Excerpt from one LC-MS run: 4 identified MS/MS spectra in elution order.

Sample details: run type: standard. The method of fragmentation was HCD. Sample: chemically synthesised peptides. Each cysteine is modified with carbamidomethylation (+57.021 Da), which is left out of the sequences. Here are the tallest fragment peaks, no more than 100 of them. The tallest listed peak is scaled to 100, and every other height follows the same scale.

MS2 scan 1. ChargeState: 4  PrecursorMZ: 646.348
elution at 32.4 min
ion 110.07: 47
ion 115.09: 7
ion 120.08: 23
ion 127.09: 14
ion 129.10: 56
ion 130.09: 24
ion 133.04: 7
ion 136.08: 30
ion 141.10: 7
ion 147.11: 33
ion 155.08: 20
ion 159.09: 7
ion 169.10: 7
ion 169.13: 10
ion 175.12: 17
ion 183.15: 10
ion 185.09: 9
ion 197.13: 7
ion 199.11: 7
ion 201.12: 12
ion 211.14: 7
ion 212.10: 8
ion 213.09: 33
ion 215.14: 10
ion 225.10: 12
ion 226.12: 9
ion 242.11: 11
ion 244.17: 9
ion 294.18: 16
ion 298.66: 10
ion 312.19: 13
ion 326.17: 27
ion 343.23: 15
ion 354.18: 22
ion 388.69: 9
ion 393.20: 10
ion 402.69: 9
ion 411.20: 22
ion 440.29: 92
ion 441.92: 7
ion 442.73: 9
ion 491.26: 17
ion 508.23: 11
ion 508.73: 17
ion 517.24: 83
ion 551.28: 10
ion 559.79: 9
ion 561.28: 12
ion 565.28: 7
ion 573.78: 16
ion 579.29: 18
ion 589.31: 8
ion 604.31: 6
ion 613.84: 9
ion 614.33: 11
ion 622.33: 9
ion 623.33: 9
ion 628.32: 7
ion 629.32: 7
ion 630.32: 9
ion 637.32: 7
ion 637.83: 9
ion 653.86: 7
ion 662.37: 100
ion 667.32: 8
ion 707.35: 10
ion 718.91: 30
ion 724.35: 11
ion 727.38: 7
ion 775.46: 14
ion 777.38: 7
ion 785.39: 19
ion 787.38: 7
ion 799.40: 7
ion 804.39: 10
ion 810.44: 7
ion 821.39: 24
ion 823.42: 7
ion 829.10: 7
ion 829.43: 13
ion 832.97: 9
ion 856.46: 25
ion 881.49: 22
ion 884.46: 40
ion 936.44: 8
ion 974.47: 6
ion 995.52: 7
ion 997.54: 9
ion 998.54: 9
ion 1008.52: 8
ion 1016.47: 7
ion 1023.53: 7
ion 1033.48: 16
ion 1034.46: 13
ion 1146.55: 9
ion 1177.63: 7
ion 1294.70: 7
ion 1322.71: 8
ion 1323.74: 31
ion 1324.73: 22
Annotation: 147.11 [y1 +K], 343.23 [y3 +PV], 440.29 [y4 +P], 613.84 [y11²⁺], 1323.74 [y12 +P], 662.37 [y12²⁺], 441.92 [y12³⁺], 718.91 [y13²⁺ +L], 775.46 [y14²⁺ +I], 832.97 [y15²⁺ +D], 881.49 [y16²⁺ +P], 829.10 [y23³⁺], 155.08 [b2 +PG], 242.11 [b3 +S], 579.29 [b6 +LSH], 707.35 [b7 +Q], 354.18 [b7²⁺], 821.39 [b8 +N], 411.20 [b8²⁺], 1033.48 [b10 +PD], 517.24 [b10²⁺], 1146.55 [b11 +I], 573.78 [b11²⁺], 630.32 [b12²⁺ +L], 129.10 [y1-H2O], 130.09 [y1-NH3], 653.86 [y12-NH3²⁺], 561.28 [b6-H2O], 402.69 [b8-NH3²⁺], 508.23 [b10-H2O²⁺], 508.73 [b10-NH3²⁺], 777.38 [b15-H2O²⁺], 127.09 [a2], 169.13 [internal VP-CO], 183.15 [internal LP-CO], 185.09 [internal PD-CO], 197.13 [internal VP], 199.11 [internal PT], 201.12 [internal SL], 211.14 [internal LP], 212.10 [internal NP], 213.09 [internal PD], 225.10 [internal SH], 294.18 [internal VPP], 312.19 [internal LPT], 326.17 [internal PDI], 110.07 [immonium H], 829.43 [y23³⁺ iso1]
Best hit: PGSLSHQNPDILPTNSRTQVPPVK (prob. 99%)

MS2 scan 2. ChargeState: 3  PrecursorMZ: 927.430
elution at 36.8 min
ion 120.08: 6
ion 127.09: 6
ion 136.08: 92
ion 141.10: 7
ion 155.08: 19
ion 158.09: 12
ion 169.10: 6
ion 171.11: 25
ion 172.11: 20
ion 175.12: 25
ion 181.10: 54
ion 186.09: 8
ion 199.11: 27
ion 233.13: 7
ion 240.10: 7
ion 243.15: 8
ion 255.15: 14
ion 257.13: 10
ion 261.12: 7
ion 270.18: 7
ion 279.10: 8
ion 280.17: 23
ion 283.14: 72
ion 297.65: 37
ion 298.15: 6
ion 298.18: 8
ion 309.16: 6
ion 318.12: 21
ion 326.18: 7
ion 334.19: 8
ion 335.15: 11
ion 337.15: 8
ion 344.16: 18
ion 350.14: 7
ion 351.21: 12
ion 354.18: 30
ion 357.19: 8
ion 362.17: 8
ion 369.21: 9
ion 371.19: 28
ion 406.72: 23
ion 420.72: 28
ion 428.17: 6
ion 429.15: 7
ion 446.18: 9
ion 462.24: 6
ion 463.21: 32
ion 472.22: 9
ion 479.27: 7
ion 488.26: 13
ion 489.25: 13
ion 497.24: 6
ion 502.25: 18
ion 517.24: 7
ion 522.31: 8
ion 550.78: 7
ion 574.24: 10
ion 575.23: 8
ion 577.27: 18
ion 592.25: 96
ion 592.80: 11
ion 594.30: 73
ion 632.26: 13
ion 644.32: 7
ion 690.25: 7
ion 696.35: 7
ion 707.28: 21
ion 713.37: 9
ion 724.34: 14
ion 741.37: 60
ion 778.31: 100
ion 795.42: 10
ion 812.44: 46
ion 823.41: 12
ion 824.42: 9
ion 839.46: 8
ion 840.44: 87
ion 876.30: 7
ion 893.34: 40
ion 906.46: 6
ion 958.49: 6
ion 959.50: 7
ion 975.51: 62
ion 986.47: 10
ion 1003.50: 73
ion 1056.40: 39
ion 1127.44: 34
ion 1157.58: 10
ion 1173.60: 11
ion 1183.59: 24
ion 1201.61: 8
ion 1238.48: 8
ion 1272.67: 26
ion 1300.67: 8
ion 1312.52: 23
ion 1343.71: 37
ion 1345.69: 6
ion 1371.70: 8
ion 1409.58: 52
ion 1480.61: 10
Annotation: 175.12 [y1 +R], 335.15 [y2 +C], 463.21 [y3 +Q], 592.25 [y4 +E], 707.28 [y5 +D], 778.31 [y6 +A], 893.34 [y7 +D], 1056.40 [y8 +Y], 1127.44 [y9 +A], 1312.52 [y11 +GQ], 1409.58 [y12 +P], 1480.61 [y13 +A], 351.21 [b3 +PPR], 594.30 [b5 +QD], 297.65 [b5²⁺], 741.37 [b6 +F], 371.19 [b6²⁺], 840.44 [b7 +V], 420.72 [b7²⁺], 1003.50 [b8 +Y], 502.25 [b8²⁺], 550.78 [b9²⁺ +P], 1201.61 [b10 +T], 1300.67 [b11 +V], 1371.70 [b12 +A], 158.09 [y1-NH3], 318.12 [y2-NH3], 446.18 [y3-NH3], 574.24 [y4-H2O], 575.23 [y4-NH3], 690.25 [y5-NH3], 1238.48 [y10-NH3], 334.19 [b3-NH3], 462.24 [b4-NH3], 577.27 [b5-NH3], 724.34 [b6-NH3], 823.41 [b7-NH3], 986.47 [b8-NH3], 1183.59 [b10-H2O], 713.37 [a6], 812.44 [a7], 975.51 [a8], 1173.60 [a10], 1272.67 [a11], 1343.71 [a12], 127.09 [internal PG-CO], 141.10 [internal AP-CO], 155.08 [internal PG], 169.10 [internal AP], 171.11 [internal VA], 181.10 [internal PT-H2O], 186.09 [internal GQ], 199.11 [internal PT], 233.13 [internal YP-CO], 257.13 [internal GQA], 261.12 [internal YP], 279.10 [internal YD], 280.17 [internal PTV-H2O], 283.14 [internal PGQ], 298.18 [internal PTV], 350.14 [internal AYD], 354.18 [internal APGQ], 362.17 [internal DFV], 369.21 [internal PTVA], 517.24 [internal PGQAY], 632.26 [internal PGQAYD], 644.32 [internal PRQDF], 120.08 [immonium F], 136.08 [immonium Y]
Best hit: PPRQDFVYPTVAPGQAYDADEQCR (prob. 99%)

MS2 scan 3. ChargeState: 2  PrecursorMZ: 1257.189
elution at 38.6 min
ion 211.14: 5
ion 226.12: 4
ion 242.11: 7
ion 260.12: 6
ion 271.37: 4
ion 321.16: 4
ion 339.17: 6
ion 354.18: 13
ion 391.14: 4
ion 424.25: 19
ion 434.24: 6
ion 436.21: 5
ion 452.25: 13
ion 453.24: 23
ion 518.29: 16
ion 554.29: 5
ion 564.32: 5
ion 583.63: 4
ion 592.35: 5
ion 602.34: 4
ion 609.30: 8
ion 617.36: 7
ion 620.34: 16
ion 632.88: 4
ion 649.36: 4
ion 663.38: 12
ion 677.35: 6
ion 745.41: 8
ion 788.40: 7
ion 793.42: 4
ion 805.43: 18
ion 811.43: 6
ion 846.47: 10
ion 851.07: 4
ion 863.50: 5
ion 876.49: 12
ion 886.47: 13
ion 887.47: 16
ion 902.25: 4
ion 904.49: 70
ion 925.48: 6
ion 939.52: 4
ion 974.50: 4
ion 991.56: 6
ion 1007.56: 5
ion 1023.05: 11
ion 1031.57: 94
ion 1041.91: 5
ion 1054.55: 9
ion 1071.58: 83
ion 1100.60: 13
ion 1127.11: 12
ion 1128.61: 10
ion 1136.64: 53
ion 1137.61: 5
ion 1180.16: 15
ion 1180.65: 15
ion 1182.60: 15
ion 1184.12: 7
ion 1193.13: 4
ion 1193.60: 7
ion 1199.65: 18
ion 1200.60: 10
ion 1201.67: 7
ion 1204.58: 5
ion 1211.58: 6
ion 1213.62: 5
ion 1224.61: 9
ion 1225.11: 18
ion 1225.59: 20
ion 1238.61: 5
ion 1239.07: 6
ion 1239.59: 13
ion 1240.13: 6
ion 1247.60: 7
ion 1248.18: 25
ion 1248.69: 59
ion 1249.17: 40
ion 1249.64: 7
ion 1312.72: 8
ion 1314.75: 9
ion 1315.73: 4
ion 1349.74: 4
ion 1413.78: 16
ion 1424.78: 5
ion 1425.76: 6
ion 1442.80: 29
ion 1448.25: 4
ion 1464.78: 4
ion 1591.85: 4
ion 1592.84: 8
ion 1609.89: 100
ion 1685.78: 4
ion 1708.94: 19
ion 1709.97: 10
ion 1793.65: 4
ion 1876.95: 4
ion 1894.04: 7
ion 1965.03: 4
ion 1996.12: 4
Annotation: 518.29 [y4], 617.36 [y5 +V], 745.41 [y6 +Q], 846.47 [y7 +T], 1071.58 [y9 +PQ], 1199.65 [y10 +Q], 1312.72 [y11 +L], 1413.78 [y12 +T], 1609.89 [y14 +PV], 1708.94 [y15 +V], 1894.04 [y17 +GQ], 1031.57 [y19²⁺ +PA], 1136.64 [y21²⁺ +PL], 1180.16 [y22²⁺ +S], 242.11 [b3 +GPS], 339.17 [b4 +P], 452.25 [b5 +L], 620.34 [b7 +PA], 677.35 [b8 +G], 805.43 [b9 +Q], 904.49 [b10 +V], 1100.60 [b12 +PV], 1201.67 [b13 +T], 1314.75 [b14 +L], 1442.80 [b15 +Q], 1996.12 [b20], 1127.11 [b22²⁺ +KE], 1184.12 [b23²⁺ +N], 1054.55 [y9-NH3], 1182.60 [y10-NH3], 1591.85 [y14-H2O], 1592.84 [y14-NH3], 1023.05 [y19-NH3²⁺], 321.16 [b4-H2O], 434.24 [b5-H2O], 602.34 [b7-H2O], 788.40 [b9-NH3], 886.47 [b10-H2O], 887.47 [b10-NH3], 1424.78 [b15-H2O], 1425.76 [b15-NH3], 424.25 [a5], 592.35 [a7], 876.49 [a10], 1248.18 [prec-H2O²⁺], 1248.69 [prec-NH3²⁺], 211.14 [internal PL], 226.12 [internal QP], 354.18 [internal QPQ], 453.24 [internal PAGQV], 554.29 [internal PQTQV], 564.32 [internal PLPAGQ]
Best hit: GPSPLPAGQVPVTLQPQTQVKENK (prob. 99%)

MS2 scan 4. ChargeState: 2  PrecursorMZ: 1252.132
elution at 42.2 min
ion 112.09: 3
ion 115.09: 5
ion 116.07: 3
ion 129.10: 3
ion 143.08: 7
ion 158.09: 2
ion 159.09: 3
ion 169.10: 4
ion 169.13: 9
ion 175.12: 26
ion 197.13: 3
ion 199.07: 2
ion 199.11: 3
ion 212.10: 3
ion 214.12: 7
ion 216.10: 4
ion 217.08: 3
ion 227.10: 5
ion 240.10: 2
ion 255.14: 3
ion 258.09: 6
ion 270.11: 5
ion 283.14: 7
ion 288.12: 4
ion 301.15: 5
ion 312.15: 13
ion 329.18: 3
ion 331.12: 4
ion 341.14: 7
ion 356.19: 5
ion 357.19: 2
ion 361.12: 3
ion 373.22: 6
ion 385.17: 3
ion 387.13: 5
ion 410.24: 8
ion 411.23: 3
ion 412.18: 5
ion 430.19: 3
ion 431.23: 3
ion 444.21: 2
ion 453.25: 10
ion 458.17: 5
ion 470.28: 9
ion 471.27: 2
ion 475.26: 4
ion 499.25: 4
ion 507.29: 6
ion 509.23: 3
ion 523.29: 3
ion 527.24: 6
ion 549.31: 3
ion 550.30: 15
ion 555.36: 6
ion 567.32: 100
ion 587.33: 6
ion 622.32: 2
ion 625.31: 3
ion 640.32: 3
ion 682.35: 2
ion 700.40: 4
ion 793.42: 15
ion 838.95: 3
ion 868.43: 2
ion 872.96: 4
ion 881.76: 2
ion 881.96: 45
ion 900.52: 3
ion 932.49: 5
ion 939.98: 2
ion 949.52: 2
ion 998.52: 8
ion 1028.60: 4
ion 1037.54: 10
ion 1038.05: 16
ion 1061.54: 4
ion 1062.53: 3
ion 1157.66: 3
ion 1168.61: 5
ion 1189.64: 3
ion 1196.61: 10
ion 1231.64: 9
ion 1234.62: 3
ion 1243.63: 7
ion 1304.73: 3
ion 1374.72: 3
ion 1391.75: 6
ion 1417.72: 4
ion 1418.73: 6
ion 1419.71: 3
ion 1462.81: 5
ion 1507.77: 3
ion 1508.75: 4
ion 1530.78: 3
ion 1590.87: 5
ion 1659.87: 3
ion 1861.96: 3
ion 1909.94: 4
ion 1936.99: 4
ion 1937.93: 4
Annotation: 175.12 [y1 +R], 373.22 [y3 +PT], 470.28 [y4 +P], 567.32 [y5 +P], 793.42 [y7 +PE], 949.52 [y8 +R], 881.96 [y16²⁺], 1037.54 [y19²⁺ +PVD], 143.08 [b2 +AA], 214.12 [b3 +A], 301.15 [b4 +S], 430.19 [b5 +E], 527.24 [b6 +P], 158.09 [y1-NH3], 356.19 [y3-NH3], 453.25 [y4-NH3], 549.31 [y5-H2O], 550.30 [y5-NH3], 932.49 [y8-NH3], 1061.54 [y9-NH3], 1231.64 [y11-NH3], 1417.72 [y12-NH3], 872.96 [y16-H2O²⁺], 283.14 [b4-H2O], 412.18 [b5-H2O], 509.23 [b6-H2O], 115.09 [a2], 499.25 [a6], 1243.63 [prec-NH3²⁺], 169.13 [internal PV-CO], 197.13 [internal PV], 199.07 [internal SE-H2O], 199.11 [internal PT], 216.10 [internal SGA], 217.08 [internal SE], 227.10 [internal EP], 270.11 [internal ASE-H2O], 288.12 [internal ASE], 312.15 [internal PVD], 331.12 [internal DSGA], 357.19 [internal LWG], 385.17 [internal ASEP], 112.09 [immonium R-NH3], 159.09 [immonium W], 1418.73 [y12-NH3 iso1]
Best hit: AAASEPVDSGALWGLERPEPPPTR (prob. 99%)